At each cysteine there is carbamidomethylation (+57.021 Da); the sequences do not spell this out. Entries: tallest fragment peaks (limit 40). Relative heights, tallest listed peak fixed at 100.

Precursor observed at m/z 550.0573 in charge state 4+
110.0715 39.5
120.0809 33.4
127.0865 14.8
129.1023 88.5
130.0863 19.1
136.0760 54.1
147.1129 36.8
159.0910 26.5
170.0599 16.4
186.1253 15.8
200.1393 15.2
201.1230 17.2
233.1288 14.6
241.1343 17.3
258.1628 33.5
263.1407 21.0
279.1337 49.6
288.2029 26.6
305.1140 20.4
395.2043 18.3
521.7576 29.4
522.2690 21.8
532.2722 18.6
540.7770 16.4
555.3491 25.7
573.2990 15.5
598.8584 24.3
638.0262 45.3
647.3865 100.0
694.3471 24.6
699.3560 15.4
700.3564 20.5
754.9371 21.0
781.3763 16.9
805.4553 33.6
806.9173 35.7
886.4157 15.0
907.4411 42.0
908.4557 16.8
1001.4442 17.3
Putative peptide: WVSSKTSQPSTSVPLARPLR (probable, 90%)
PTMs: none | Calculated mass: 2196.2015 Da | Mass error: -0.6 ppm | Explained intensity: 30% | Cleavages seen: 7 of 19 | Neutral mass: 2196.200 Da | Residues the ladder does not order: W1-V2, S3-K5, S7-Q8, T11-P18, L19-R20
Fragment matches:
159.0910 immonium W
258.1628 a2
288.2029 y2
555.3491 y10^2+
598.8584 y11^2+
638.0262 y18^3+
647.3865 y12^2+
754.9371 y14^2+
805.4553 y15^2+

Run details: Conditions of this sample: run type: standard. The experiment used HCD for fragmentation. These are synthetic peptides, not a digest.